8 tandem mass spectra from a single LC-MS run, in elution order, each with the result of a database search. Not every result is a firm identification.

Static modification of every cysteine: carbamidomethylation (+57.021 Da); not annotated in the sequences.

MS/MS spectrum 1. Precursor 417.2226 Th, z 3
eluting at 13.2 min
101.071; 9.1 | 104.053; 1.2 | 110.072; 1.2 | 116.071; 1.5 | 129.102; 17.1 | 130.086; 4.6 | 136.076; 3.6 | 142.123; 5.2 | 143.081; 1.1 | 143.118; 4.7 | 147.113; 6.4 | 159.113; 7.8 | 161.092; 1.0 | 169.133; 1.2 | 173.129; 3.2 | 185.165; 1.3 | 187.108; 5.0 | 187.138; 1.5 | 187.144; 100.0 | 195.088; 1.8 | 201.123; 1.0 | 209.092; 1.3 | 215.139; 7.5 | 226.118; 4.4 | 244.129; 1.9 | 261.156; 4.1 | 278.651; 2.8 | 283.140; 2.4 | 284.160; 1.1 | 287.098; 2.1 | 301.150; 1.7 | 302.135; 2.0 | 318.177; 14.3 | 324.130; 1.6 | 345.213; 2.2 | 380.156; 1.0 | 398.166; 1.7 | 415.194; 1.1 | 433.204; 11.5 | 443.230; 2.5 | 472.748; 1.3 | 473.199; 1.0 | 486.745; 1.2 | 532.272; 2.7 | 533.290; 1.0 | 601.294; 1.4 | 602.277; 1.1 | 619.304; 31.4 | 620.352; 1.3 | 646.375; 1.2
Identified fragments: no assignments
Proposed peptides: no confident match
Observed mass: 1248.646 Da

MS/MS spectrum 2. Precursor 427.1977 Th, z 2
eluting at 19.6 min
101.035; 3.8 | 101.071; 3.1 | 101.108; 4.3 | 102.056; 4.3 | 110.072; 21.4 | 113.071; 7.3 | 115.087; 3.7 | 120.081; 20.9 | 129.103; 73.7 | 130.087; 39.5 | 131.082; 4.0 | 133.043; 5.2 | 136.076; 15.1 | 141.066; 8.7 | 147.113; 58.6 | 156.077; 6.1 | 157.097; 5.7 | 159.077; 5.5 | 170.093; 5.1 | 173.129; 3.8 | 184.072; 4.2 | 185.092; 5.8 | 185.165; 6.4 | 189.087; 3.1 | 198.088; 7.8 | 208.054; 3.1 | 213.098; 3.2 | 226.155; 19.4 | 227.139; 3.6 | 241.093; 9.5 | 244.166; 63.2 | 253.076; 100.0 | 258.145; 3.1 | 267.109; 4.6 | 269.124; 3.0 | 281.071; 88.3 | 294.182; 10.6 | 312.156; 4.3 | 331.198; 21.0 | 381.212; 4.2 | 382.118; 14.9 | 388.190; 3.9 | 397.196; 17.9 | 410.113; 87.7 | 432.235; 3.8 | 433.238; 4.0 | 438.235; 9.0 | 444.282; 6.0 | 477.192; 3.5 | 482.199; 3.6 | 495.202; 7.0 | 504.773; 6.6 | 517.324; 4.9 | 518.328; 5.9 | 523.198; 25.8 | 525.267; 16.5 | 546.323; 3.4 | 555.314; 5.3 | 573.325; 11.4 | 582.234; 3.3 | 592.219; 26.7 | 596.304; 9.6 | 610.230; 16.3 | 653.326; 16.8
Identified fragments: no assignments
Proposed peptides: not identified
Observed mass: 852.381 Da

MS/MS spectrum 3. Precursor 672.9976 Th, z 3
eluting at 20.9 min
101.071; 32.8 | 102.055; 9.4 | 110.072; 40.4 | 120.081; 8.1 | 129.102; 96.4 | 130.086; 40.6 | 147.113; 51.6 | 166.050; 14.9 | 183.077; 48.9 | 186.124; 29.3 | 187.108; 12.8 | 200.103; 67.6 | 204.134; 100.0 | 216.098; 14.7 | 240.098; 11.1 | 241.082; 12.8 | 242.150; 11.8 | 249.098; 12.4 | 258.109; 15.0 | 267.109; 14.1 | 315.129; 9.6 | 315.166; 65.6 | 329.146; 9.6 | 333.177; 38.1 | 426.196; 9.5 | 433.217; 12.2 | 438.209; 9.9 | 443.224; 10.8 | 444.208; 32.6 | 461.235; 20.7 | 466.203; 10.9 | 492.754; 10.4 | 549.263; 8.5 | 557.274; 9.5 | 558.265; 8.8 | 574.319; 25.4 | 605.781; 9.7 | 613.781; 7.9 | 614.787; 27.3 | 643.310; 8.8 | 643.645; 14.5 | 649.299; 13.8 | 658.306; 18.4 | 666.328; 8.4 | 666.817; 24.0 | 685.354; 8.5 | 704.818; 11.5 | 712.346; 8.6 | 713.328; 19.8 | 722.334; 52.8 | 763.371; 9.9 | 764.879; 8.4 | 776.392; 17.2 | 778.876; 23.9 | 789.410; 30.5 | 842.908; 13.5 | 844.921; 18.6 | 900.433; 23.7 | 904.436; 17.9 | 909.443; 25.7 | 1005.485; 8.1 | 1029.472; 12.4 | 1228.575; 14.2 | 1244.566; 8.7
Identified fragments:
- 147.113: y1 +K
- 204.134: y2 +G
- 333.177: y3 +E
- 461.235: y4 +Q
- 574.319: y5 +L
- 789.410: y7 +SQ
- 904.436: y8 +D
- 1005.485: y9 +T
- 712.346: y12^2+ +RDF
- 776.392: y13^2+ +K
- 844.921: y14^2+ +H
- 909.443: y15^2+ +E
- 200.103: b2 +AQ
- 329.146: b3 +E
- 466.203: b4 +H
- 433.217: b7^2+ +KRD
- 557.274: b9^2+ +FT
- 1228.575: b10 +D
- 614.787: b10^2+
- 658.306: b11^2+ +S
- 722.334: b12^2+ +Q
- 778.876: b13^2+ +L
- 842.908: b14^2+ +Q
- 129.102: y1-H2O
- 130.086: y1-NH3
- 186.124: y2-H2O
- 187.108: y2-NH3
- 315.166: y3-H2O
- 443.224: y4-H2O
- 444.208: y4-NH3
- 685.354: y6-NH3
- 900.433: y15-H2O^2+
- 183.077: b2-NH3
- 605.781: b10-H2O^2+
- 649.299: b11-H2O^2+
- 713.328: b12-H2O^2+
- 438.209: a4
- 216.098: int SQ
- 240.098: int QE-H2O
- 242.150: int QL
- 249.098: int EH-H2O
- 258.109: int QE
- 267.109: int EH
- 315.129: int QEG
- 101.071: immonium Q
- 102.055: immonium E
- 110.072: immonium H
- 120.081: immonium F
Proposed peptides: {"AQEHKRDFTDSQLQEGK": "99%"}
Mass error: +2.4 ppm | Protein match: Transgelin (Tagln, P37804) | Position in protein: 156-172 | Organism: Mus musculus | Observed mass: 2015.971 Da

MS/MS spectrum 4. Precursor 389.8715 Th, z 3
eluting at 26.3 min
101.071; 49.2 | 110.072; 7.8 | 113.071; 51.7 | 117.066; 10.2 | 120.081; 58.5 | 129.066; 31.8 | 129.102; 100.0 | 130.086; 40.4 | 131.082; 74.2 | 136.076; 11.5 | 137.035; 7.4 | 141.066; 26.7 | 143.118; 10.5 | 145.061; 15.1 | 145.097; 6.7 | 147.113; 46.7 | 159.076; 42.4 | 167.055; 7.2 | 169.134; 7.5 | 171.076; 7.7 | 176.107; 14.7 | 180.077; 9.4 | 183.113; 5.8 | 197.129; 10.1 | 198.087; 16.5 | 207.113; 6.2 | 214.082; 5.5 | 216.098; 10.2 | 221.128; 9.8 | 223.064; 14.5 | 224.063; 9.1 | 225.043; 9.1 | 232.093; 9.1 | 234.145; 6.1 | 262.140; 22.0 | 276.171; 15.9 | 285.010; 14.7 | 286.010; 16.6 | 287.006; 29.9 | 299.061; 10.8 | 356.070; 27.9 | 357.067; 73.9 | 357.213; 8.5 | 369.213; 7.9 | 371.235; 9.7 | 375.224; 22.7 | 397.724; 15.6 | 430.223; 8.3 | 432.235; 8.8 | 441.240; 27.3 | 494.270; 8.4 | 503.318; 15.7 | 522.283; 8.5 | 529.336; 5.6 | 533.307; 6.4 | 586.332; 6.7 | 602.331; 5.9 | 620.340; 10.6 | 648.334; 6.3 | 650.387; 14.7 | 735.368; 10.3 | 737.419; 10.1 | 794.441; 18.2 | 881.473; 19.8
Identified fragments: no assignments
Proposed peptides: unidentified
Observed mass: 1166.593 Da

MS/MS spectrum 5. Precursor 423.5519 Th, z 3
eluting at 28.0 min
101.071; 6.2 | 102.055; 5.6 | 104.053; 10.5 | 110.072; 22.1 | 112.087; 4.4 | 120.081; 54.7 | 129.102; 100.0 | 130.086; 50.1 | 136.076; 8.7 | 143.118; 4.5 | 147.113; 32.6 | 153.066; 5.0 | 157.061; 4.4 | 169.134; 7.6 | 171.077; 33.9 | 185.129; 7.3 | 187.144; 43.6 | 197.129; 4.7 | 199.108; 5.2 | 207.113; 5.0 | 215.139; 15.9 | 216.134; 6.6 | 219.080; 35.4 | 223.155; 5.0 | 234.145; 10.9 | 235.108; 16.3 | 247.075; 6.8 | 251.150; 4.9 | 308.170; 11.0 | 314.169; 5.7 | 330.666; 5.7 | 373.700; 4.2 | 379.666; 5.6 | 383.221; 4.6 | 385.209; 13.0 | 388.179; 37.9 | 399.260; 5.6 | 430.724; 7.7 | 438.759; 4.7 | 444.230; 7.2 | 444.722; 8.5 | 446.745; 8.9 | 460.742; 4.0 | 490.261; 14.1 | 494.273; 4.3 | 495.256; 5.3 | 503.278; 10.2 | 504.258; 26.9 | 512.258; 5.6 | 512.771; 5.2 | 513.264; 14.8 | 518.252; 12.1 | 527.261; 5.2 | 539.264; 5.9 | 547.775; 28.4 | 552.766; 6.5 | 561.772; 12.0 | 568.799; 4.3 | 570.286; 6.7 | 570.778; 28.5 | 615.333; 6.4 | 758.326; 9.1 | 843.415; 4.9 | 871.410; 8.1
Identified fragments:
- 147.113: y1 +K
- 234.145: y2 +S
- 385.209: y9^3+
- 247.075: b2 +DM
- 388.179: b6^2+
- 444.722: b7^2+ +I
- 518.252: b8^2+ +F
- 561.772: b9^2+ +S
- 129.102: y1-H2O
- 130.086: y1-NH3
- 216.134: y2-H2O
- 438.759: y7-NH3^2+
- 503.278: y8-NH3^2+
- 568.799: y9-NH3^2+
- 758.326: b6-NH3
- 379.666: b6-NH3^2+
- 871.410: b7-NH3
- 552.766: b9-H2O^2+
- 219.080: a2
- 102.055: immonium E
- 104.053: immonium M
- 112.087: immonium R-NH3
- 120.081: immonium F
Proposed peptides: {"DMERSRIFSK": "85%", "something unlisted": "15%"}
Mass error: -0.3 ppm | Protein match: Translational activator of cytochrome c oxidase 1 (Taco1, Q8K0Z7) | Position in protein: 71-80 | Organism: Mus musculus | Observed mass: 1267.634 Da

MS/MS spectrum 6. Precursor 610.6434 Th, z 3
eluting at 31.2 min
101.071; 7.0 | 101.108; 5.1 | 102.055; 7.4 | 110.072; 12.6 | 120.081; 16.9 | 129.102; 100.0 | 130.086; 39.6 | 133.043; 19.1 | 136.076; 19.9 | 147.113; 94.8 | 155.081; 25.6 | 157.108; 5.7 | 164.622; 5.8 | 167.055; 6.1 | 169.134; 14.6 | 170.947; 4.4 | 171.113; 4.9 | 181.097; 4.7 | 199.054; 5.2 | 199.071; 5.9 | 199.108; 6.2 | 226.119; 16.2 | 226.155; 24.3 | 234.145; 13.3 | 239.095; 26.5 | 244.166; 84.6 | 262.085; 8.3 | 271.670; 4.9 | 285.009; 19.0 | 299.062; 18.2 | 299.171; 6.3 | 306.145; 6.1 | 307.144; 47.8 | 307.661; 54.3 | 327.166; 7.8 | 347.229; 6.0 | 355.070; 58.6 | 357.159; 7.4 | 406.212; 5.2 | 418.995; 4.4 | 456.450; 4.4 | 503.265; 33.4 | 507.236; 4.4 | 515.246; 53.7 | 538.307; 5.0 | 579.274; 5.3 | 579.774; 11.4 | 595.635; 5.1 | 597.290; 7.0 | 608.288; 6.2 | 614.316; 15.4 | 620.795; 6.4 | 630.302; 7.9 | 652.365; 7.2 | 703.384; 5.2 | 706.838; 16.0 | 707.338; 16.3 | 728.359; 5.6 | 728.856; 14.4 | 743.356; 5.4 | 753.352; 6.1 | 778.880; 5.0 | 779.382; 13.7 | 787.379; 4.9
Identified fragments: no assignments
Proposed peptides: not identified
Observed mass: 1828.908 Da

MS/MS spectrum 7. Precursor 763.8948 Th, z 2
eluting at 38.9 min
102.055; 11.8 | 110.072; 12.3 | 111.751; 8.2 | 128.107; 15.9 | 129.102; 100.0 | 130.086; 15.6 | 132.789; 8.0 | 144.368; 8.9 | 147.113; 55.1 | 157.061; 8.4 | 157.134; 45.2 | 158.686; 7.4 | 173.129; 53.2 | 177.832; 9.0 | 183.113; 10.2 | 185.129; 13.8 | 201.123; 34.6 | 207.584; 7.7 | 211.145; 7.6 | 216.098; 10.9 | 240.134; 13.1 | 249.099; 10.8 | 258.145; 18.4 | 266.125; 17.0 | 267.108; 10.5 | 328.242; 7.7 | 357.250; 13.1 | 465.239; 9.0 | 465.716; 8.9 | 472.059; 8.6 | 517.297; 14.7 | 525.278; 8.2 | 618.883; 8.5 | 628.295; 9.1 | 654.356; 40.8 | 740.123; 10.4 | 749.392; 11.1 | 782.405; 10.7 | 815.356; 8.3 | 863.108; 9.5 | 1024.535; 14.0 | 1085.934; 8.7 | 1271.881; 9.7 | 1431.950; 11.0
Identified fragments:
- 147.113: y1 +K
- 517.297: y4 +QLE
- 654.356: y5 +H
- 782.405: y6 +Q
- 1024.535: y8 +EL
- 201.123: b2 +VT
- 129.102: y1-H2O
- 130.086: y1-NH3
- 258.145: y2-H2O
- 183.113: b2-H2O
- 173.129: a2
- 102.055: immonium E
- 110.072: immonium H
Proposed peptides: {"VTNSTELQHQLEK": "95%"}
Mass error: +0.9 ppm | Protein match: Early endosome antigen 1 (Eea1, Q8BL66) | Position in protein: 473-485 | Organism: Mus musculus | Observed mass: 1525.775 Da

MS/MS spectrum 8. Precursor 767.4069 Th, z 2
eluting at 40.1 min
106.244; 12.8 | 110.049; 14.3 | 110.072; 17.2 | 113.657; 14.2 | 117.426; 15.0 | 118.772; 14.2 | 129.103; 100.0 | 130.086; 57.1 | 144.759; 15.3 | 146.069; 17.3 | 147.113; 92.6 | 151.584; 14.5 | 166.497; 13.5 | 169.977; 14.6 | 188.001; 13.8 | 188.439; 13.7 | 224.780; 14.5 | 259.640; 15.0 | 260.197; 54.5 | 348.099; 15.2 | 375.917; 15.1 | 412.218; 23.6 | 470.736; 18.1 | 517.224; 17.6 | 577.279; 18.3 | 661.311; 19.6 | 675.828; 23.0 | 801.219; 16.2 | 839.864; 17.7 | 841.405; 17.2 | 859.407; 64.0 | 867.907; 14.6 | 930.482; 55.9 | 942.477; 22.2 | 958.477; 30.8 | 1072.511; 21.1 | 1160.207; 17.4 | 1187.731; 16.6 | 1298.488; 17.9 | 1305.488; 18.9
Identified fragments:
- 147.113: y1 +K
- 260.197: y2 +L
- 661.311: b6
- 859.407: b8 +PT
- 958.477: b9 +V
- 1072.511: b10 +N
- 129.103: y1-H2O
- 130.086: y1-NH3
- 841.405: b8-H2O
- 470.736: b9-H2O^2+
- 930.482: a9
- 412.218: int PTVN
Proposed peptides: {"ACRVSSPTVNTTLK": "90%"}
Mass error: +0.8 ppm | Protein match: Kinesin light chain 4 (Klc4, Q9DBS5) | Position in protein: 455-468 | Organism: Mus musculus | Observed mass: 1532.799 Da

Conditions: Sampled organism(s): Mus musculus. Recorded for this sample: fraction: SAX fraction pH 11. Protease used: trypsin. Fragmented using HCD.